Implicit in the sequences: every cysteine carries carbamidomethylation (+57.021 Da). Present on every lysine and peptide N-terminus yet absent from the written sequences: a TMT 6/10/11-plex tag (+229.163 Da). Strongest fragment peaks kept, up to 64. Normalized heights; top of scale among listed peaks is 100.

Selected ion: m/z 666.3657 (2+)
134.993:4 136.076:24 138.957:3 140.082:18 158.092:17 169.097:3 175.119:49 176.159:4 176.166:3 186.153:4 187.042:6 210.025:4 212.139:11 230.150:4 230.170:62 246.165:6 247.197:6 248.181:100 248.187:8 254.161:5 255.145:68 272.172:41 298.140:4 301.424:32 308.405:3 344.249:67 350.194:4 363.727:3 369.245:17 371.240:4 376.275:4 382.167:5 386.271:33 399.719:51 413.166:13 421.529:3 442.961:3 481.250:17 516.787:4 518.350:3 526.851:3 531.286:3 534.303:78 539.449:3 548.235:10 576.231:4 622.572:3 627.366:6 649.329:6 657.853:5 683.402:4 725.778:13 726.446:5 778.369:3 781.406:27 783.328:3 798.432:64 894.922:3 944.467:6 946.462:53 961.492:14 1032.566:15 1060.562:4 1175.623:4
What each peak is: 136.076 Y immonium, 158.092 y1-NH3, 169.097 PA internal, 175.119 y1, 230.170 intact tag, 254.161 y2-H2O, 255.145 y2-NH3, 272.172 y2, 298.140 PAE internal, 371.240 y3, 386.271 b1, 399.719 b5++, 413.166 PAED internal, 481.250 b6++, 534.303 y4, 576.231 PAEDY internal, 649.329 y5, 657.853 precursor-NH3++, 683.402 b4, 778.369 y6, 781.406 b5-NH3, 798.432 b5, 944.467 b6-NH3, 946.462 y8, 961.492 b6, 1032.566 a7, 1060.562 b7
Suggested sequence: RPAEDYVPR 0.99
Chemical formula: C56[13C]4H95N16[15N]O17
Error: -2.1 ppm
Matched intensity: 64%
Cleavages seen: 7 of 8
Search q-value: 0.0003
Order not shown by the fragments: P2-A3

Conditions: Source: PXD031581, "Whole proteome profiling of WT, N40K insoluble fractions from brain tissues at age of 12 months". Source species: Mus musculus. Sample details: run type: fraction series; material: hippocampus; time: 12 months of age; extract: RIPA-insoluble fraction (8 M urea, 2% SDS); tmt mix: wild type and N40K transgenic; fraction: 29. Digestion enzyme: trypsin. Fragmentation: HCD; instrument: Q Exactive HF.